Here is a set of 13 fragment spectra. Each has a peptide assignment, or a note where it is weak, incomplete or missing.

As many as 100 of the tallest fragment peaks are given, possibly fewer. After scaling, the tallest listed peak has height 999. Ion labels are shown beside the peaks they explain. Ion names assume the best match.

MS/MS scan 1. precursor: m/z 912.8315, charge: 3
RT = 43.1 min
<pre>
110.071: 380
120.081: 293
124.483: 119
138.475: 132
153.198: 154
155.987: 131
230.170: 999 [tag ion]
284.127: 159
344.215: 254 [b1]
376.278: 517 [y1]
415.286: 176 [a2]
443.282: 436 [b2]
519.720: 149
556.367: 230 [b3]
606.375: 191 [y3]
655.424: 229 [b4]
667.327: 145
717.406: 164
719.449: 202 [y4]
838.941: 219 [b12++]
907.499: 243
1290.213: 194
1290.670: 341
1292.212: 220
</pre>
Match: [+229.1629]-NVLVTLYERDEDNNLLTEK[+229.1629]
Confidence: 0.90
Mods: a TMT 6/10/11-plex tag on the N-terminus and a TMT 6/10/11-plex tag on K19 | Precursor error: -0.7 ppm | Share of listed intensity explained: 55% | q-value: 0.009 | Taxon: Homo sapiens

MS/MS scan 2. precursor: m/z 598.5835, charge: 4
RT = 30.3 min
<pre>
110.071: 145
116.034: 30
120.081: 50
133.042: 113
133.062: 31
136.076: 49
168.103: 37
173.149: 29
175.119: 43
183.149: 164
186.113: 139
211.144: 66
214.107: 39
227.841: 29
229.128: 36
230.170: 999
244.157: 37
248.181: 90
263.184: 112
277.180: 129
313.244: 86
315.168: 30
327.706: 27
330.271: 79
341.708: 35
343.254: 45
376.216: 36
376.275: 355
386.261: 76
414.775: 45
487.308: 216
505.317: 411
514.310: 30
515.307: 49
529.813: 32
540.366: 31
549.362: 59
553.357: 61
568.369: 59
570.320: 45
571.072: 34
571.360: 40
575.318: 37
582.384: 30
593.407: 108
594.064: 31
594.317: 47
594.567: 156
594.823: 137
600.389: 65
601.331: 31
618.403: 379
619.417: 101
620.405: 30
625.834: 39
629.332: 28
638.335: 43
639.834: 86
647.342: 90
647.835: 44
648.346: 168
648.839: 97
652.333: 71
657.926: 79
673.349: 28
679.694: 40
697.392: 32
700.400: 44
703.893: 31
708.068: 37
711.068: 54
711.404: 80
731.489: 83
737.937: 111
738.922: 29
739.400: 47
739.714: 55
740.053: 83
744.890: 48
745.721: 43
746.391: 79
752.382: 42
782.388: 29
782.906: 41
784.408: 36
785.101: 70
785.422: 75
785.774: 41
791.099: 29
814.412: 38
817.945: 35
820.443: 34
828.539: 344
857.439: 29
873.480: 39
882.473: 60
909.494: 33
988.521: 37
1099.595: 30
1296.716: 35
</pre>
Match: no confident match

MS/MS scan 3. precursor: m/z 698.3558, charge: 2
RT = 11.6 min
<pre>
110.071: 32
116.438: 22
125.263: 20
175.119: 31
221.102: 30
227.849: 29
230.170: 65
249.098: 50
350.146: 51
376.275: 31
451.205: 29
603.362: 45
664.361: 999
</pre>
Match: no peptide assigned

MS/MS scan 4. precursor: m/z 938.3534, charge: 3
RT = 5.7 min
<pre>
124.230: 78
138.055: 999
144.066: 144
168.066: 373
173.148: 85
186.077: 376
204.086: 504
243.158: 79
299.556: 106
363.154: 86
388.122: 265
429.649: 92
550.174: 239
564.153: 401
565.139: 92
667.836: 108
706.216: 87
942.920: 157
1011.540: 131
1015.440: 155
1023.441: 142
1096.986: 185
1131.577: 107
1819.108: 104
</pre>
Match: unknown

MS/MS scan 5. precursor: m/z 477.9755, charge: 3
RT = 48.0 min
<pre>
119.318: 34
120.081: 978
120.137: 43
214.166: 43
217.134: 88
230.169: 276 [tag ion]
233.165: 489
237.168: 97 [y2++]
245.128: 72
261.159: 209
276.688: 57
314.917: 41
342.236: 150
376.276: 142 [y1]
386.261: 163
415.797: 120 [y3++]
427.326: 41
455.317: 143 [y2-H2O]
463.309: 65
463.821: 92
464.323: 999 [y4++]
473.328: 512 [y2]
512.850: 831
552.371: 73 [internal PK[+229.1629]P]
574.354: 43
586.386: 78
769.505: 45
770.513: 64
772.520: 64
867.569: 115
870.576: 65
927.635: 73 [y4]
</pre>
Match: [+229.1629]-STSPK[+229.1629]PK[+229.1629]
Confidence: 0.75

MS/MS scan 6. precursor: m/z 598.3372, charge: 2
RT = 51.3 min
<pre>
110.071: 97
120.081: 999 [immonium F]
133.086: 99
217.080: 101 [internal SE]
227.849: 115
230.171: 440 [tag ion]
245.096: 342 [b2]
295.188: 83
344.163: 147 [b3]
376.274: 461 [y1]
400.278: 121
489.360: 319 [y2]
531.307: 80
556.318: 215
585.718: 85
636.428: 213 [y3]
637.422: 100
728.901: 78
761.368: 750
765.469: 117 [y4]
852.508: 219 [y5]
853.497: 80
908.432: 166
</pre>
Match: [+42.0106]-AMVSEFLK[+229.1629]
Confidence: 0.80

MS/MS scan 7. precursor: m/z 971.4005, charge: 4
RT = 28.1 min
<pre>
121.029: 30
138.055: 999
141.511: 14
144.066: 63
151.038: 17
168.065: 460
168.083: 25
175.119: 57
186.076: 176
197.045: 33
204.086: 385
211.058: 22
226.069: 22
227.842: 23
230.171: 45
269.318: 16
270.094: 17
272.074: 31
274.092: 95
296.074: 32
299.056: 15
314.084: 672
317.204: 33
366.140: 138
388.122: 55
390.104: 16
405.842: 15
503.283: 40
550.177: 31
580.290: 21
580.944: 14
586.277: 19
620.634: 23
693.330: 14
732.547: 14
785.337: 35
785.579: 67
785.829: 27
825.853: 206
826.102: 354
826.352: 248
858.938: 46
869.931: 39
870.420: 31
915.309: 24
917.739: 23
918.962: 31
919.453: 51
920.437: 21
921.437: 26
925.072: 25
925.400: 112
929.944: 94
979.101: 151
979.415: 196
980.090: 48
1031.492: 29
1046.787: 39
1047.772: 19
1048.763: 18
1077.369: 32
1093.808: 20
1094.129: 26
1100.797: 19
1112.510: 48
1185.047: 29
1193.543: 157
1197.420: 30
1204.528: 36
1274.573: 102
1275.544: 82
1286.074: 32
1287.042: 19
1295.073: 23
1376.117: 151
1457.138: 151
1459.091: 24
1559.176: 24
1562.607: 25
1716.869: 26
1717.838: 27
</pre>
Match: no peptide assigned

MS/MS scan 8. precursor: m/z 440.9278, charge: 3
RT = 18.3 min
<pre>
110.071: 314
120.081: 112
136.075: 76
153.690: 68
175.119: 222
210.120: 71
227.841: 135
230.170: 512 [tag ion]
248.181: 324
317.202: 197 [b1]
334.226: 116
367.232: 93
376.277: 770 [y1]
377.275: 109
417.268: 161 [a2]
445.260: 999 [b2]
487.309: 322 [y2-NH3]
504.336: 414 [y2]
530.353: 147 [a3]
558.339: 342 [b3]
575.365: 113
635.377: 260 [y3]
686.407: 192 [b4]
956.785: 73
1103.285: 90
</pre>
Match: [+229.1629]-SQLQMQK[+229.1629]
Confidence: 0.95
Mods: a TMT 6/10/11-plex tag on the N-terminus and a TMT 6/10/11-plex tag on K7 | Precursor error: -1.6 ppm | Share of listed intensity explained: 69% | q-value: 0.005 | Taxon: Homo sapiens

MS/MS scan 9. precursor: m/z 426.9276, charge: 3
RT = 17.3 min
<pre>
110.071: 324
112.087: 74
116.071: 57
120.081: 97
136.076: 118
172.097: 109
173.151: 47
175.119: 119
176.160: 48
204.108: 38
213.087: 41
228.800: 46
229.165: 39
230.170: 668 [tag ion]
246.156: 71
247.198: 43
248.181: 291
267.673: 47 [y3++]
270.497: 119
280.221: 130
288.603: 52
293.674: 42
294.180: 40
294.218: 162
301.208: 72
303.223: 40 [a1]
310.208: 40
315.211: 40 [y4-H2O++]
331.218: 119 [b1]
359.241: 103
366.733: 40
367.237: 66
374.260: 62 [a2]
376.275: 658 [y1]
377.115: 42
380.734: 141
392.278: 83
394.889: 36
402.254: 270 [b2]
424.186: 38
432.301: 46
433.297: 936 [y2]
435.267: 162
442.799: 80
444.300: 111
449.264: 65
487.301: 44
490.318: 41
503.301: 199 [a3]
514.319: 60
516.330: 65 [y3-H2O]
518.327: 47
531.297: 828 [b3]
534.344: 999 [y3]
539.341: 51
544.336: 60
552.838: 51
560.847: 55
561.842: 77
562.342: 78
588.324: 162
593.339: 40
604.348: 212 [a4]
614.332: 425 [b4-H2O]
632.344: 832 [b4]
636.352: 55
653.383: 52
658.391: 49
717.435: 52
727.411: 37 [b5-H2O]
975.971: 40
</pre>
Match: [+229.1629]-TAETITGK[+229.1629]
Confidence: 0.95
Mods: a TMT 6/10/11-plex tag on the N-terminus and a TMT 6/10/11-plex tag on K8 | Precursor error: +1.0 ppm | Share of listed intensity explained: 60% | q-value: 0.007 | Taxon: Homo sapiens

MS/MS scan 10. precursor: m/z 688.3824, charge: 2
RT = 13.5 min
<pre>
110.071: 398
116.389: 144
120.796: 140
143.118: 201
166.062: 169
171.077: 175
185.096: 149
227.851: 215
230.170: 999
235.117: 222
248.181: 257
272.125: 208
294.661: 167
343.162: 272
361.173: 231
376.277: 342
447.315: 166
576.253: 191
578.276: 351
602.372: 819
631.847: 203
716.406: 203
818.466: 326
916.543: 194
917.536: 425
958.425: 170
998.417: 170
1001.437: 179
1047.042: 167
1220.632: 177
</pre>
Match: unidentified

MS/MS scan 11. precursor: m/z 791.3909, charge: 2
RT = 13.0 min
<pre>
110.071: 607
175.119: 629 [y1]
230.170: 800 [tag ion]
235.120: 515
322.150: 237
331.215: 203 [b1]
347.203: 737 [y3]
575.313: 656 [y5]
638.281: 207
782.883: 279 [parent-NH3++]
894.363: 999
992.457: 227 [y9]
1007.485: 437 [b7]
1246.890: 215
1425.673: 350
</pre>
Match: [+229.1629]-TMQNTSDLDTAR
Confidence: 0.90
Mods: a TMT 6/10/11-plex tag on the N-terminus | Precursor error: +0.3 ppm | Share of listed intensity explained: 56% | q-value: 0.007 | Taxon: Homo sapiens

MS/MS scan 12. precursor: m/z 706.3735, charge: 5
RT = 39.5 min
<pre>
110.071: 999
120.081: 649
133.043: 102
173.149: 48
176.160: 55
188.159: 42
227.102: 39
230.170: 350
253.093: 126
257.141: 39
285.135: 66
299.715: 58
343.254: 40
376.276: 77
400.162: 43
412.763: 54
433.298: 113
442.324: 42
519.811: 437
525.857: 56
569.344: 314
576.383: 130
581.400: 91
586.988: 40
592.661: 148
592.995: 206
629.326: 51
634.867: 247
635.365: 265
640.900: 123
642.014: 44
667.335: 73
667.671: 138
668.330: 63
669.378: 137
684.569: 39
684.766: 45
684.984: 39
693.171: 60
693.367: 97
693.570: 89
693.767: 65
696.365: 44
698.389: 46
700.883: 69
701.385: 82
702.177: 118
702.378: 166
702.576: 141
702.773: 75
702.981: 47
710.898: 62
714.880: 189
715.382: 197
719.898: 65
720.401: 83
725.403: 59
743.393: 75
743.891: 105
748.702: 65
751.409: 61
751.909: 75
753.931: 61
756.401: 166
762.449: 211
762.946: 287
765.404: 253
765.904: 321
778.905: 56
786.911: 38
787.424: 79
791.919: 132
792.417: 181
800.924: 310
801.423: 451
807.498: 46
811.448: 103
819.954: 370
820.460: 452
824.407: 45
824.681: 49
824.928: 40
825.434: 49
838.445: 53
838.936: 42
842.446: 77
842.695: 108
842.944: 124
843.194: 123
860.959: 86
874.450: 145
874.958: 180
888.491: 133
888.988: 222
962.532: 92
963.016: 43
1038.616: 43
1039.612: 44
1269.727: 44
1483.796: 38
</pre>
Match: not identified

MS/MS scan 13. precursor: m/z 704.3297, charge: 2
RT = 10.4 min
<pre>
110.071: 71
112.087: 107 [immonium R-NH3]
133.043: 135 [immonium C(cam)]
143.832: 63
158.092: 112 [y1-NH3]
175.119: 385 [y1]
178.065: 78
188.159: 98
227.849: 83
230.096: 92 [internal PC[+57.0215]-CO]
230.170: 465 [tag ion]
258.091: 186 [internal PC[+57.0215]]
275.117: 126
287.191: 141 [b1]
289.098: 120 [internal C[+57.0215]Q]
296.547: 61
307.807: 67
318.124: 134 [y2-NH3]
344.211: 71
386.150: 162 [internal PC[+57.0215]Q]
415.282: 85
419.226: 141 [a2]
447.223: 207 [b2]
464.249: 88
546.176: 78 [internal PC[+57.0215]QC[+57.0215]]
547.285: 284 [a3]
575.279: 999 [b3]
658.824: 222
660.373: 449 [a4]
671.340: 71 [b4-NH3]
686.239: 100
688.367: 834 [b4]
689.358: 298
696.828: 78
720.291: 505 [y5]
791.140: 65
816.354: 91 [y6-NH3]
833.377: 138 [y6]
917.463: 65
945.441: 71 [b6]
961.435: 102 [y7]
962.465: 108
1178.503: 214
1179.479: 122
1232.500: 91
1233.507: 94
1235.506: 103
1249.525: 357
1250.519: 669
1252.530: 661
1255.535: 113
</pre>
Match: [+229.1629]-GC[+57.0215]QLPC[+57.0215]QC[+57.0215]R
Confidence: 0.90
Mods: a TMT 6/10/11-plex tag on the N-terminus, carbamidomethylation on C2, carbamidomethylation on C6 and carbamidomethylation on C8 | Precursor error: +2.0 ppm | Share of listed intensity explained: 59% | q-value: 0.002 | Taxon: Homo sapiens

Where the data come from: Sample from Homo sapiens. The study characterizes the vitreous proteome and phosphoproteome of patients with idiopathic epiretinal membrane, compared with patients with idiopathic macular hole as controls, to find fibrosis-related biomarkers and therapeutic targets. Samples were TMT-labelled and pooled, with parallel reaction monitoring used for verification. Sample conditions: material: vitreous humor. Proteins were digested with trypsin. Acquisition details: instrument Orbitrap Exploris 480, fragmentation HCD.